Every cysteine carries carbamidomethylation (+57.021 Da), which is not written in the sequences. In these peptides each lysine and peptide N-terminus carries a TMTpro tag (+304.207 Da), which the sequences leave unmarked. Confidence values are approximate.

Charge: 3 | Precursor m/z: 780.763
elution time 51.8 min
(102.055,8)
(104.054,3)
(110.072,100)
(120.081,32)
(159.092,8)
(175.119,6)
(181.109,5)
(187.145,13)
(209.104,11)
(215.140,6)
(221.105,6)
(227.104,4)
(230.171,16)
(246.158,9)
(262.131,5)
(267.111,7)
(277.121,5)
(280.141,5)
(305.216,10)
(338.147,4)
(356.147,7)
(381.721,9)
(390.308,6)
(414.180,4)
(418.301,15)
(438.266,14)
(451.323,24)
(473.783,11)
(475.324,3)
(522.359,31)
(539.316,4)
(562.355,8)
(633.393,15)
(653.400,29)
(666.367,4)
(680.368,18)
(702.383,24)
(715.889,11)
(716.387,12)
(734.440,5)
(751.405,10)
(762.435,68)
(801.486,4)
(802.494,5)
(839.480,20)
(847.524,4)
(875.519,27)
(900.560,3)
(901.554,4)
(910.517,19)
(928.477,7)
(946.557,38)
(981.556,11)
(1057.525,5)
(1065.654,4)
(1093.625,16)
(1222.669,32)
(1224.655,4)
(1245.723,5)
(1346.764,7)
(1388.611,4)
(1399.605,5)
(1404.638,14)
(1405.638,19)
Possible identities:
* IGSAELAFEHAAWMAK | 0.99
Elemental formula: C95[13C]14H168N22[15N]4O28S
Matched intensity: 73%
Cleavages seen: 15 of 15
Protein: Trafficking protein particle complex subunit 11 (Trappc11, B2RXC1)
Taxon: Mus musculus
Assignments: H immonium 110.072, b5 762.435, b7 946.557, b9 1222.669, F immonium 120.081, y2 522.359, y3 653.400, b6 875.519, y1 451.323, y4 839.480, y5 910.517, b10^2+ 680.368, b8 1093.625, b1 418.301, b4 633.393, b11^2+ iso1 716.387, internal-HA 209.104, y6 981.556, b11^2+ 715.889, cleaved tag 305.216, b12^2+ 751.405, E immonium 102.055, b3 562.355, W immonium 159.092, internal-EH 267.111, a1 390.308, internal-HAA 280.141, internal-HA-CO 181.109, internal-FE 277.121, a5 734.440, internal-EHA 338.147, a6 847.524, internal-FEH 414.180, b2 475.324, M immonium 104.054

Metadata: The specimen is from Mus musculus. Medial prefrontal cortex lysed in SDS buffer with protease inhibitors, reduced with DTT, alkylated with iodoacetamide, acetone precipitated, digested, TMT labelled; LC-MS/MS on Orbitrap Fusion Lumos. Sample conditions: material: medial prefrontal cortex. The digestion used trypsin. Measurements were performed with Orbitrap Fusion Lumos as the instrument.